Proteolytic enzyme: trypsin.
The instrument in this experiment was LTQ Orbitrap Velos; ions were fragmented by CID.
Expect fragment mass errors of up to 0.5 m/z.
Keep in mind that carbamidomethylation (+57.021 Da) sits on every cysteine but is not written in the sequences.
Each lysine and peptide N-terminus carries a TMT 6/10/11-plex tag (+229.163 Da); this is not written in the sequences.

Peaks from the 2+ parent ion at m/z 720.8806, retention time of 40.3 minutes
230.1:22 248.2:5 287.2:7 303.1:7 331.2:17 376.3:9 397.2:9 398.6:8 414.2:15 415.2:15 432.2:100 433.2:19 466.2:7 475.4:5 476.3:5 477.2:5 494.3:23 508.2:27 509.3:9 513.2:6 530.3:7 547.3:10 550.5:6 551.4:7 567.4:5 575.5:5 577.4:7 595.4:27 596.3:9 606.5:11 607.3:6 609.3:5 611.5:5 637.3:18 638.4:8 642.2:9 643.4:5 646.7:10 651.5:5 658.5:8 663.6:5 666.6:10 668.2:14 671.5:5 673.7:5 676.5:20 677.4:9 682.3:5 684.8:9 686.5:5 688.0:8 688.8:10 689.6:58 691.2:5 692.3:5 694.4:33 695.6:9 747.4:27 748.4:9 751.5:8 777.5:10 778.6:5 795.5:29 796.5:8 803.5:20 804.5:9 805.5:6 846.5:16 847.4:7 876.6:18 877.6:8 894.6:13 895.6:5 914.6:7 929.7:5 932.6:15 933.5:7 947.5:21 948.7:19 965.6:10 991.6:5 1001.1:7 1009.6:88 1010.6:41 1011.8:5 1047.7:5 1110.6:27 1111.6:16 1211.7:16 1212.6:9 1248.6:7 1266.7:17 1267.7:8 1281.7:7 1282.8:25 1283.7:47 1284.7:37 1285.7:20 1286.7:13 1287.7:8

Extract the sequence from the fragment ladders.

Charge 2+ and m/z 720.8806 put the neutral mass of the precursor at 1439.747 Da.

The y series goes from the C-terminus, and its starting value is water plus a proton (19.018):
y(n) 432.2: +413.2 = a gap, left open
y(n) 547.3: +115.1 = D
y(n) 747.4: +200.1 = a gap consistent with A + E, or L/I + S, or T + V
y(n) 846.5: +99.1 = V
y(n) 947.5: +101.0 = T
y(n) 1110.6: +163.1 = Y
Delta mass, final y ion to intact peptide (MH+): 330.2 = T with the terminal +229.16

Take a proton (1.007) as the start and read the b series from the N-terminus:
b1 331.2: +330.2 = T with the terminal +229.16
b2 494.3: +163.1 = Y
b3 595.4: +101.1 = T
b4 694.4: +99.0 = V
b5 795.5: +101.1 = T
b6 894.6: +99.1 = V
b7 1009.6: +115.0 = D
b9 1266.7: +257.1 = a gap consistent with A + W, or C(+57.02) + P, or E + Q, or R + T
The gap from the last b ion to the whole peptide (MH+, less water) is 156.0, which corresponds to R

Reading, N- to C-terminus: TYTVTVD[gap 257.1]R (unresolved stretches are given as masses).

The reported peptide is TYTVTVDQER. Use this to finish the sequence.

257.1 Da is QE, whose residues add up to 257.101.
Its calculated mass is 1439.746 Da, and the precursor gives 1439.747.

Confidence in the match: 0.99
Peak annotations:
- 287.2: y2-NH3
- 331.2: b1
- 414.2: y3-H2O
- 432.2: y3
- 433.2: y3 isotope
- 466.2: a2
- 476.3: b2-H2O
- 494.3: b2
- 530.3: y4-NH3
- 547.3: y4
- 567.4: a3
- 577.4: b3-H2O
- 595.4: b3
- 596.3: b3 isotope
- 676.5: b4-H2O
- 677.4: b4-H2O isotope
- 694.4: b4
- 695.6: b4 isotope
- 747.4: y6
- 748.4: y6 isotope
- 777.5: b5-H2O
- 778.6: b5-H2O isotope
- 795.5: b5
- 796.5: b5 isotope
- 846.5: y7
- 847.4: y7 isotope
- 894.6: b6
- 895.6: b6 isotope
- 947.5: y8
- 991.6: b7-H2O
- 1009.6: b7
- 1010.6: b7 isotope
- 1110.6: y9
- 1111.6: y9 isotope
- 1248.6: b9-H2O
- 1266.7: b9
- 1267.7: b9 isotope